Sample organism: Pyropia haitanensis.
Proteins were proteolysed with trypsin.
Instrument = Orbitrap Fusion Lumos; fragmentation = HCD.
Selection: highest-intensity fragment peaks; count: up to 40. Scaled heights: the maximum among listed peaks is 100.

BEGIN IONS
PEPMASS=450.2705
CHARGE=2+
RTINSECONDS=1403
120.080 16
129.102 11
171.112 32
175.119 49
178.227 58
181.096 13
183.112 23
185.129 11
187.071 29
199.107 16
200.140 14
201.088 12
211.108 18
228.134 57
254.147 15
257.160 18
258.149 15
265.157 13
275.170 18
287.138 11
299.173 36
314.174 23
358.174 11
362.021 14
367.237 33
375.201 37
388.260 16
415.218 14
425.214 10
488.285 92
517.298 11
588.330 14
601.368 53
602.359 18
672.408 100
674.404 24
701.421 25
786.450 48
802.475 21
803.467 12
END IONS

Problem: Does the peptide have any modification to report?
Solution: No modification to report.

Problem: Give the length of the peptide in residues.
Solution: Number of residues: 8.

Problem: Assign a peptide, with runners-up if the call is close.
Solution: {"LNALIAER": 0.99}

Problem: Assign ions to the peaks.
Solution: 672.41 (y6), 488.29 (y4), 228.13 (b2), 601.37 (y5), 175.12 (y1), 786.45 (y7), 375.20 (y3), 299.17 (b3), 314.17 (internal IAE), 211.11 (b2-NH3), 200.14 (a2), 201.09 (internal AE), 287.14 (y2-NH3), 185.13 (internal AL), 358.17 (y3-NH3)

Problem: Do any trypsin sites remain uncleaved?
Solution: There are none.

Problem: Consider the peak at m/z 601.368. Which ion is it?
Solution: Ion: y5. m/z: 601.368. Corresponds to the last 5 residues (LIAER), charge 1+.